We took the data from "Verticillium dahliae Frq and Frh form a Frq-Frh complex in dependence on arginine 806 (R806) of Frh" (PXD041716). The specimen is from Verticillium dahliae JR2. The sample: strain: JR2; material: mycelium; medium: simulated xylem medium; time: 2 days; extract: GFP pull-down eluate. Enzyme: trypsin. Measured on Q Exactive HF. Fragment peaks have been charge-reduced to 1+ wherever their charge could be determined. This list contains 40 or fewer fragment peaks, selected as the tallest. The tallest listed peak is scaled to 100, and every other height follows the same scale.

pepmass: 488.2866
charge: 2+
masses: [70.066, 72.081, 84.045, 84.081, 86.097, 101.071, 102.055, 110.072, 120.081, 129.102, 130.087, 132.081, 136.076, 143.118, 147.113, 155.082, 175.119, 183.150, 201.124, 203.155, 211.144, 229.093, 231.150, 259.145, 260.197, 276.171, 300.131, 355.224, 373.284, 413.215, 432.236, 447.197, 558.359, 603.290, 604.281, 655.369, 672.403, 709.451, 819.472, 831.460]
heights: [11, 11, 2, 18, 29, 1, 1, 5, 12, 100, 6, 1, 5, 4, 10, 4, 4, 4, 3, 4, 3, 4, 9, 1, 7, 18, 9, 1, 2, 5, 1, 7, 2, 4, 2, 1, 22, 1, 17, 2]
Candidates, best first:
  [Carbamidomethyl]-VFNNAILK [good, 85%]
  anything else [speculative, 15%]
Molecular formula: C45H74N12O12
Monoisotopic mass: 974.5549 Da
Intensity explained: 80%
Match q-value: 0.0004
Precursor neutral mass: 974.559 Da
Order taken from the database: N4-A5
Interpreted peaks: 72.081: immonium V, 84.081: immonium K-NH3, 86.097: immonium L/I, 120.081: immonium F, 129.102: a1, 130.087: y1-NH3, 147.113: y1, 229.093: internal NN, 260.197: y2, 276.171: a2, 300.131: internal NNA, 373.284: y3, 413.215: internal NNAI, 447.197: internal FNNA, 558.359: y5, 603.290: b5, 672.403: y6, 819.472: y7